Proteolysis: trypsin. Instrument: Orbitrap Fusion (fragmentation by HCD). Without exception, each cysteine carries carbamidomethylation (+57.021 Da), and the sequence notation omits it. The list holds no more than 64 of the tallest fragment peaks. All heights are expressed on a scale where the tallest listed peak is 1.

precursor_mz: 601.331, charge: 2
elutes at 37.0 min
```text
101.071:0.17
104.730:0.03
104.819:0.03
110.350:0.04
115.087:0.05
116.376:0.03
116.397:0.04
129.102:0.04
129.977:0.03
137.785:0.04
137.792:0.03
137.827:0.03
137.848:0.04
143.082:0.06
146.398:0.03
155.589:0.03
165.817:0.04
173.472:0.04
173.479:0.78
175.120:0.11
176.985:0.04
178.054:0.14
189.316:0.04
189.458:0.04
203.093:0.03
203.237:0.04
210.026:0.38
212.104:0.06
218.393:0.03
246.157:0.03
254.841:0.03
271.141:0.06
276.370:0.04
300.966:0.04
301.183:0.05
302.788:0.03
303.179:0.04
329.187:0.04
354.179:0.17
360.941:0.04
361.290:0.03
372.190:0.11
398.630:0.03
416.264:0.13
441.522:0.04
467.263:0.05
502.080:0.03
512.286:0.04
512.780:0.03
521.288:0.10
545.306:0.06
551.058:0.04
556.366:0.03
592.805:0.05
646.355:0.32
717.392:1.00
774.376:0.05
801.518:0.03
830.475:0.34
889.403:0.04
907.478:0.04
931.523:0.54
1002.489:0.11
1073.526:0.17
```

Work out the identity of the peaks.
175.12 is y1; 246.16 is y2; 303.18 is y3; 416.26 is y4; 545.31 is y5; 646.36 is y6; 717.39 is y7; 830.48 is y8; 931.52 is y9; 143.08 is b2; 271.14 is b3; 372.19 is b4; 521.29 is y10-18(2+); 354.18 is b4-18; 467.26 is b5-18; 115.09 is a2; 101.07 is Q immonium

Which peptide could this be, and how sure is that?
AAQTIATEIGAR, probability 99%
Further peaks fit a co-eluting peptide: KALDQDIENR (2+), giving 774.38 is y6; 889.40 is y7; 1002.49 is y8; 1073.53 is y9